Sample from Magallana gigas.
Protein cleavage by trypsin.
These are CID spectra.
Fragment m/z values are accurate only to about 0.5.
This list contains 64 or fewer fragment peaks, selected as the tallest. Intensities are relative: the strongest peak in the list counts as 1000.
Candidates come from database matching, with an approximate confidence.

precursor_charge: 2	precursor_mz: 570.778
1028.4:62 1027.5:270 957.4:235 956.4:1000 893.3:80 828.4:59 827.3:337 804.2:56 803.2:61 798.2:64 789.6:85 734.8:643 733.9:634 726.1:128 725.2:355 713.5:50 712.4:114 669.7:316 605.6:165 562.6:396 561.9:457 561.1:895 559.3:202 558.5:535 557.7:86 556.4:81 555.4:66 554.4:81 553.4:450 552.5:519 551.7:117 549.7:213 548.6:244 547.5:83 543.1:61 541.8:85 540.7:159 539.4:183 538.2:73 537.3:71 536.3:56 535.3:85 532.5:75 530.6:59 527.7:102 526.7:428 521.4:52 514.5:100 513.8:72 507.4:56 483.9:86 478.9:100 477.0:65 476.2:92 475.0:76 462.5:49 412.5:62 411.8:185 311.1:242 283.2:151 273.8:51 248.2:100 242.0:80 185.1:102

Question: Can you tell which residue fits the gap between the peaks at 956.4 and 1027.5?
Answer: The residue matching the gap of 71.1 is alanine (A), residue mass 71.0.

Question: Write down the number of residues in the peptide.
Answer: The peptide has 10 residues.

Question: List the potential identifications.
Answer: IAEDM[Dioxidation]STITK
Est. probability: 0.90

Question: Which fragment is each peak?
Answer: [(956.4, "y8"), (562.6, "prec-NH3++"), (827.3, "y7"), (1027.5, "y9"), (957.4, "y8 13C"), (712.4, "y6"), (185.1, "b2"), (248.2, "y2"), (514.5, "y9++"), (478.9, "y8++"), (893.3, "b8"), (1028.4, "y9 13C"), (828.4, "y7 13C"), (713.5, "y6 13C"), (462.5, "y4")]

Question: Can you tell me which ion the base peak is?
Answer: Identity of m/z 956.4: y8 - the last 8 residues (EDMSTITK), charge 1+.

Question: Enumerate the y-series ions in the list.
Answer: y2, y4, y6, y7, y8 and y9.

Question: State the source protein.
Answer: Integrin beta (A0A8W8M579), residues 738 to 747 (not unique: other genes encoding it, 2).

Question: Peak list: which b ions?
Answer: b2 and b8.